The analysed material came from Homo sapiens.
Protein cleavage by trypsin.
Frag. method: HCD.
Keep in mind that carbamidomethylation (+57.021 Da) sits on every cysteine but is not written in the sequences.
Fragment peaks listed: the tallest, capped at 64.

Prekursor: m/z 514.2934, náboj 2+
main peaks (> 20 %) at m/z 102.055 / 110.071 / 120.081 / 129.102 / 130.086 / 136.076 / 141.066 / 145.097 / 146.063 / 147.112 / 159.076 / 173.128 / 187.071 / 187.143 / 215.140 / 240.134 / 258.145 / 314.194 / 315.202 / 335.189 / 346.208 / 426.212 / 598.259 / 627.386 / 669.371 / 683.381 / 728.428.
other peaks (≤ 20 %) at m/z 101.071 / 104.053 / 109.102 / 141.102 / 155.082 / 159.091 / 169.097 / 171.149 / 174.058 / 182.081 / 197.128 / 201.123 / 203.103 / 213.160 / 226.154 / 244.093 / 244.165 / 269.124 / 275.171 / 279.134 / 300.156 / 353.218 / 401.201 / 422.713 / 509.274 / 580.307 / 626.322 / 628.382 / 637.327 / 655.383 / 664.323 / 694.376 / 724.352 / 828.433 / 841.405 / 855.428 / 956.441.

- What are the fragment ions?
  * 147.112 = y1+
* 275.171 = y2+
* 627.386 = y6+
* 314.194 = y6++
* 728.428 = y7+
* 187.071 = b2+
* 300.156 = b3+
* 401.201 = b4+
* 129.102 = y1-H2O+
* 130.086 = y1-NH3+
* 258.145 = y2-NH3+
* 159.076 = a2+
* 240.134 = internal PAA
* 353.218 = internal PAAI
* 101.071 = imm(Q)
* 102.055 = imm(E)

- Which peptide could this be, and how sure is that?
  GEITPAAIQK
Estimated confidence: 98%
Other candidates: -

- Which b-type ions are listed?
  b2, b3 and b4.

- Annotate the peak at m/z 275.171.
  Ion y2+ is the peak at m/z 275.171: the last 2 residues (QK), charge 1+.